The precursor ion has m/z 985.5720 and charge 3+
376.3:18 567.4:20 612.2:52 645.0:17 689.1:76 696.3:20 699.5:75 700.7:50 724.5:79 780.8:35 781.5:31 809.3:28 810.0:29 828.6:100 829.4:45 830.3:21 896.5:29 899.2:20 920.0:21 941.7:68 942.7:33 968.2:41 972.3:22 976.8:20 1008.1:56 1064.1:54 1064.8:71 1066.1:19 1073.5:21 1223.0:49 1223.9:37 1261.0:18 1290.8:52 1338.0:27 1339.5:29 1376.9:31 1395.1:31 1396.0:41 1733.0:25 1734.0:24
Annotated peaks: {"y1": 376.3, "y4": 699.5, "y5": 828.6, "y6": 941.7, "y9": 1223.0, "y9^2+": 612.2, "y10": 1338.0, "y11": 1395.1, "b12": 1376.9, "b12^2+": 689.1, "b13^2+": 724.5, "b14^2+": 780.8, "b15^2+": 809.3, "b16": 1733.0, "b18^2+": 972.3, "b20^2+": 1064.1, "y20-H2O^2+": 1073.5, "y5 isotope": 829.4, "y6 isotope": 942.7, "y9 isotope": 1223.9, "b16 isotope": 1734.0}
Interpretation: [TMT6plex]-GLYQTNAAGSLAALGDPLAIEPLLK[TMT6plex]
Reliability: 0.90
Other candidates: -
Mods: a TMT 6/10/11-plex tag on the N-terminus and a TMT 6/10/11-plex tag on K25; Chemical formula: C129[13C]8H226N30[15N]2O39; Calculated mass: 2953.6894 Da; Precursor error: +1.6 ppm; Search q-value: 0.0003; Protein: Uncharacterized protein (PAPYR_6300, A0ABQ8UFI9); Organism: Paratrimastix pyriformis; Measured neutral mass: 2953.694 Da

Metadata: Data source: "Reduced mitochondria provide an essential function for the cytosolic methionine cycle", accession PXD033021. The sample was obtained from Paratrimastix pyriformis. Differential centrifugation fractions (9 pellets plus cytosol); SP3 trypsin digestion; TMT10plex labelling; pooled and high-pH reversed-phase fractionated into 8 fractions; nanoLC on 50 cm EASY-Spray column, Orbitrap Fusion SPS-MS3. Sample conditions: material: cells; tmt channels: differential centrifugation subcellular fractions (LOPIT). Peptides were produced with trypsin as the protease. Data were collected with CID fragmentation on Orbitrap Fusion. Expect fragment mass errors of up to 0.5 m/z.